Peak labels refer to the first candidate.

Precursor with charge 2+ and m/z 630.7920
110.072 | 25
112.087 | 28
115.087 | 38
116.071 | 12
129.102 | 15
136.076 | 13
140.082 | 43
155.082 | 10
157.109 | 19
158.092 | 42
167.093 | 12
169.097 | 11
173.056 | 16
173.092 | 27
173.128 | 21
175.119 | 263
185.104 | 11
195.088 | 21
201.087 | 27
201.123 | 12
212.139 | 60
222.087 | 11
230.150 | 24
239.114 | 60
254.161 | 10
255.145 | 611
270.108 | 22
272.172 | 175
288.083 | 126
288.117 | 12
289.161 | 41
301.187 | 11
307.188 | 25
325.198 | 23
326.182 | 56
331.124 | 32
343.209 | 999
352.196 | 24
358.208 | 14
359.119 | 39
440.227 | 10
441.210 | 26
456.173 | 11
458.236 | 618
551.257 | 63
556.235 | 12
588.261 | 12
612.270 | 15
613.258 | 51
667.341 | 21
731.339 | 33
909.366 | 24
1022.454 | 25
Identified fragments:
y3 +PGK 301.187
y4 +G 358.208
y7 +PM[+15.9949]E 731.339
b2 +AE 201.087
b3 +S 288.117
y1-18 129.102
y7-64 667.341
b3-18 270.108
a2 173.092
Peptide matches:
1. AESLEPM[+15.9949]EGPGK (90%)
PTMs: oxidation on M7; Elemental formula: C52H85N13O21S; Precursor mass error: -0.7 ppm; Matched intensity: 5%; Precursor neutral mass: 1259.569 Da; Residues the ladder does not order: A1-E2, L4-E5, P6-E8, P10-K12

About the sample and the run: Species listed for the study: Spodoptera frugiperda and Trichoplusia ni. Recorded for this sample: strain: Sf21; material: cells; extract: tryptic peptides, high pH reversed-phase prefractionated; method: MaxQuant Andromeda peak list, HCD FTMS. Proteolysis was carried out with trypsin. Charge deconvolution was applied to those fragments whose charge was readable.